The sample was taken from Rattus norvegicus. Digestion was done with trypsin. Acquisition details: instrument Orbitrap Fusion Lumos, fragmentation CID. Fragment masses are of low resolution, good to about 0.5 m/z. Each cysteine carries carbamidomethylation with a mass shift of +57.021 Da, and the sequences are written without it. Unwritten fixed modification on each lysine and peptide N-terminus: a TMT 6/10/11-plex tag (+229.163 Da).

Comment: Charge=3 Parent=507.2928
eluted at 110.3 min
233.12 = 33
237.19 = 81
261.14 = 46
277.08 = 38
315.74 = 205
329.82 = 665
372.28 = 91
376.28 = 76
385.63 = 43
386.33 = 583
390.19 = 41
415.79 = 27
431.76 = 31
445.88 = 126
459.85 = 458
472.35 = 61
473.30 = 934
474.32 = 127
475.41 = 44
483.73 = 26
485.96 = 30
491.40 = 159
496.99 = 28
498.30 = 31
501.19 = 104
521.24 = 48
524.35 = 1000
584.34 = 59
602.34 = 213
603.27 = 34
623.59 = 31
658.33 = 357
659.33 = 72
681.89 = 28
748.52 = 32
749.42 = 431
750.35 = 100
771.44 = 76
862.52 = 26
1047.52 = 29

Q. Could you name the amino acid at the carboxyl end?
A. Residue: lysine (K).

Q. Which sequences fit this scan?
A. QYHIFEPK
Conf.: high

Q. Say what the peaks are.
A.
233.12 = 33 ?
237.19 = 81 y2++
261.14 = 46 ?
277.08 = 38 ?
315.74 = 205 ?
329.82 = 665 b3++
372.28 = 91 ?
376.28 = 76 y1
385.63 = 43 ?
386.33 = 583 b4++
390.19 = 41 ?
415.79 = 27 ?
431.76 = 31 y5++
445.88 = 126 ?
459.85 = 458 b5++
472.35 = 61 ?
473.30 = 934 y2
474.32 = 127 y2 isotope
475.41 = 44 ?
483.73 = 26 ?
485.96 = 30 ?
491.40 = 159 y6-H2O++
496.99 = 28 ?
498.30 = 31 ?
501.19 = 104 precursor-H2O+++
521.24 = 48 b2
524.35 = 1000 b6++
584.34 = 59 y3-H2O
602.34 = 213 y3
603.27 = 34 y3 isotope
623.59 = 31 ?
658.33 = 357 b3
659.33 = 72 b3 isotope
681.89 = 28 ?
748.52 = 32 ?
749.42 = 431 y4
750.35 = 100 y4 isotope
771.44 = 76 b4
862.52 = 26 y5
1047.52 = 29 b6

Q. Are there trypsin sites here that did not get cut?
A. None present.

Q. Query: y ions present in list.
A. y1, y2, y3, y4 and y5.

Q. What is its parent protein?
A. Glutathione S-transferase Mu 1 (Gstm1, P04905), residues 166 to 173; it is shared, with other genes numbering 3.